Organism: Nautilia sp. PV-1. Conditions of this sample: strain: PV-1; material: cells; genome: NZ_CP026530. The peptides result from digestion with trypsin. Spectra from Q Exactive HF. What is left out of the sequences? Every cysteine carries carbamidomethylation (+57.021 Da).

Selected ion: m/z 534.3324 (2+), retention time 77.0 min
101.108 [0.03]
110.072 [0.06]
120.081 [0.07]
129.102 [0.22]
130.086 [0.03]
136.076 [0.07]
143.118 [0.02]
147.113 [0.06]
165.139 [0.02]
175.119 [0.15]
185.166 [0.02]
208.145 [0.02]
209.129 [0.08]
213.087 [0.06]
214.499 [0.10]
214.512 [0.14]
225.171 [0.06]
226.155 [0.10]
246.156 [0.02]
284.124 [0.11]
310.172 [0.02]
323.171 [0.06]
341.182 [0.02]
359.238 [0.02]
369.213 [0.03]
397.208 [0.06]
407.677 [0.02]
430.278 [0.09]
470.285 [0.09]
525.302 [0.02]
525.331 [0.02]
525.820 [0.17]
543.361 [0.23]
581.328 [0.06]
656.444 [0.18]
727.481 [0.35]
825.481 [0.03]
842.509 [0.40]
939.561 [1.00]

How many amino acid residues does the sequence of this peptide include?
10 residues in total.

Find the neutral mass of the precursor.
1066.650 Da = 2 × (m/z − 1.00728).

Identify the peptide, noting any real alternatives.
{"KPDAILAIAR": 0.99}

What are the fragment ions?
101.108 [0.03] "a1"
110.072 [0.06] "n/a"
120.081 [0.07] "n/a"
129.102 [0.22] "n/a"
130.086 [0.03] "n/a"
136.076 [0.07] "n/a"
143.118 [0.02] "n/a"
147.113 [0.06] "n/a"
165.139 [0.02] "n/a"
175.119 [0.15] "y1"
185.166 [0.02] "n/a"
208.145 [0.02] "b2-H2O"
209.129 [0.08] "b2-NH3"
213.087 [0.06] "int PD"
214.499 [0.10] "n/a"
214.512 [0.14] "n/a"
225.171 [0.06] "n/a"
226.155 [0.10] "b2"
246.156 [0.02] "y2"
284.124 [0.11] "int PDA"
310.172 [0.02] "n/a"
323.171 [0.06] "b3-H2O"
341.182 [0.02] "b3"
359.238 [0.02] "y3"
369.213 [0.03] "n/a"
397.208 [0.06] "int PDAI"
407.677 [0.02] "n/a"
430.278 [0.09] "y4"
470.285 [0.09] "y9^2+"
525.302 [0.02] "b5"
525.331 [0.02] "precursor-H2O^2+"
525.820 [0.17] "precursor-NH3^2+"
543.361 [0.23] "y5"
581.328 [0.06] "int PDAILA"
656.444 [0.18] "y6"
727.481 [0.35] "y7"
825.481 [0.03] "y8-NH3"
842.509 [0.40] "y8"
939.561 [1.00] "y9"

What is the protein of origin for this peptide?
Xanthine guanine phosphoribosyl transferase (NAMH_0531, B9L8J2, Nautilia profundicola), residues 20 to 29.

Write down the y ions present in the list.
y1, y2, y3, y4, y5, y6, y7, y8 and y9.